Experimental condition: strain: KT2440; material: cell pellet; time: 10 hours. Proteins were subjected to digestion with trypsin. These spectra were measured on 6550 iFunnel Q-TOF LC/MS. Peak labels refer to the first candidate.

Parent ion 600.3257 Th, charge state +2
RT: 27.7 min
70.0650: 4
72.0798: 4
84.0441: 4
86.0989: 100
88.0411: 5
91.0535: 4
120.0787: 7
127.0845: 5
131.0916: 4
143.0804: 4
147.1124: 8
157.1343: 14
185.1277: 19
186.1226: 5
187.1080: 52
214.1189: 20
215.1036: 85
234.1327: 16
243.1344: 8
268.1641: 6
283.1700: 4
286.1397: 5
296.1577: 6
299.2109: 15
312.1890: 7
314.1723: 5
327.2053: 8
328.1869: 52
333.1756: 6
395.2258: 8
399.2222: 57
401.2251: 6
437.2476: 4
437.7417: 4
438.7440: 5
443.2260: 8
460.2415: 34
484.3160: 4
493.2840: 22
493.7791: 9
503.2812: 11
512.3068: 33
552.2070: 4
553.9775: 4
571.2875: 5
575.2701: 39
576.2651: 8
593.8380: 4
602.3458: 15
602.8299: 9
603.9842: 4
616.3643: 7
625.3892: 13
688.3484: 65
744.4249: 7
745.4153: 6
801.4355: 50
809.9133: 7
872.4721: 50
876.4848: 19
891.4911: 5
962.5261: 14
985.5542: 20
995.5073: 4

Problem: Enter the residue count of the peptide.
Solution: A total of 11 residues.

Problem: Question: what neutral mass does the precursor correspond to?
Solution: 1198.637 Da; that is (m/z − 1.00728) times 2.

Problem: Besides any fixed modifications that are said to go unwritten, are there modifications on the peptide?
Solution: None.

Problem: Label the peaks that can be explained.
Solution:
70.0650,P immonium
72.0798,V immonium
84.0441,E-H2O immonium
86.0989,L/I immonium
147.1124,y1
157.1343,int. IA-CO
185.1277,int. IA
187.1080,a2
215.1036,b2
328.1869,b3
399.2222,b4
401.2251,y7++
460.2415,y4
484.3160,a5
493.2840,y9++
512.3068,b5
575.2701,y5
625.3892,b6
688.3484,y6
801.4355,y7
872.4721,y8
985.5542,y9

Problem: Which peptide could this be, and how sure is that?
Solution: DVIALLDPESK, 0.99

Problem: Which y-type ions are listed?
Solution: y1, y4, y5, y6, y7, y8 and y9.